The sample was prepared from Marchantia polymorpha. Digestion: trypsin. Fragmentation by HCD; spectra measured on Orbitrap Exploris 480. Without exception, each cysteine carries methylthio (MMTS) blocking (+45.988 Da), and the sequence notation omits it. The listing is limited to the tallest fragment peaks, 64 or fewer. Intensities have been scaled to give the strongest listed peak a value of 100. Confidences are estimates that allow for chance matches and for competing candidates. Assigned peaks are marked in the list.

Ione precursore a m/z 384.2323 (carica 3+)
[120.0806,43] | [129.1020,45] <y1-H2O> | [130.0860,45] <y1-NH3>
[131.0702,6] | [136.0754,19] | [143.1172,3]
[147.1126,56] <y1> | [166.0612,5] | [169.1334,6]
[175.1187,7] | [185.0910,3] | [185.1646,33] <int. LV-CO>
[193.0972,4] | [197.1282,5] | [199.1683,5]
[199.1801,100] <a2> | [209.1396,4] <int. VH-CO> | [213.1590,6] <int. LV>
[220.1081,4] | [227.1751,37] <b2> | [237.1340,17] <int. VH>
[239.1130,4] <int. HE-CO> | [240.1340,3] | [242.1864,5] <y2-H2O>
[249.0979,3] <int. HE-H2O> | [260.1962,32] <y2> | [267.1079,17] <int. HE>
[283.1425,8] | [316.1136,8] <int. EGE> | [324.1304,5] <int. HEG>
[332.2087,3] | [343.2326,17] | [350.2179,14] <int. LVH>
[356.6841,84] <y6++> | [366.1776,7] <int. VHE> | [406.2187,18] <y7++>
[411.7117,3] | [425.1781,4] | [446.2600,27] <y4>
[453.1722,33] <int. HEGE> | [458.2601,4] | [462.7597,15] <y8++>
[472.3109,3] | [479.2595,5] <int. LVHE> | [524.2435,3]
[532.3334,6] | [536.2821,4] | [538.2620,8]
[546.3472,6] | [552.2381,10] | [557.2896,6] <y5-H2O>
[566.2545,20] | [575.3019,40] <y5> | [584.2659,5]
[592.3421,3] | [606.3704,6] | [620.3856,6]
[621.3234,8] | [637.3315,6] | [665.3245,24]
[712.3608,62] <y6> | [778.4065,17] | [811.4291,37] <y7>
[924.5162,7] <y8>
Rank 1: IILVHEGEIK
Estimated probability: 0.99
Chemical formula: C53H91N13O15
Precursor mass error: -0.6 ppm
Explained intensity: 73%
Protein: ABC-type xenobiotic transporter (AXG93_2550s1470, A0A176VLG8)
Residues whose order the peaks leave open: G7-E8